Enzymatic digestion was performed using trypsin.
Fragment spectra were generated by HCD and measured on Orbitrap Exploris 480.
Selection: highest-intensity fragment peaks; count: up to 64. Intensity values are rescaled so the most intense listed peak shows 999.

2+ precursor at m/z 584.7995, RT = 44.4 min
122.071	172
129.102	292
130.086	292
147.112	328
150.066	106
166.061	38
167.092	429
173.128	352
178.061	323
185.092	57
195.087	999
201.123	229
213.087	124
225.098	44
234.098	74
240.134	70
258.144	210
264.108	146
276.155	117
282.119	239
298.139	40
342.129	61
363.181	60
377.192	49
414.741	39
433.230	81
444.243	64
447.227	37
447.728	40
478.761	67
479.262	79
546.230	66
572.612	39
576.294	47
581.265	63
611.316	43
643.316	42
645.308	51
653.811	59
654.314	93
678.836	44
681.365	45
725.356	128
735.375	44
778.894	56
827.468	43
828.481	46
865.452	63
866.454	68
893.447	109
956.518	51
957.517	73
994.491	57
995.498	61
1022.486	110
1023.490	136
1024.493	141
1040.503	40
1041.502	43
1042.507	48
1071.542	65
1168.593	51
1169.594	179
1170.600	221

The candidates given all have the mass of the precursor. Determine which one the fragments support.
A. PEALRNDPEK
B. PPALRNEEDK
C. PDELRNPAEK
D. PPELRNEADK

PDELRNPAEK, labeled C.

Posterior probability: 99%
Assigned peaks:
129.102 → y_1-H2O+
130.086 → y_1-NH3+
147.112 → y_1+
185.092 → a_2+
213.087 → b_2+
258.144 → y_2-H2O+
276.155 → y_2+
298.139 → int. PAE
342.129 → b_3+
363.181 → b_6++
444.243 → y_4+
447.227 → b_8++
447.728 → b_8++ isotope
478.761 → y_8++
479.262 → y_8++ isotope
611.316 → b_5+
725.356 → b_6+
827.468 → y_7+
865.452 → a_8+
866.454 → a_8+ isotope
893.447 → b_8+
956.518 → y_8+
994.491 → a_9+
995.498 → a_9+ isotope
1022.486 → b_9+
1023.490 → b_9+ isotope
1024.493 → b_9+ 2nd isotope
1071.542 → y_9+
1168.593 → precursor+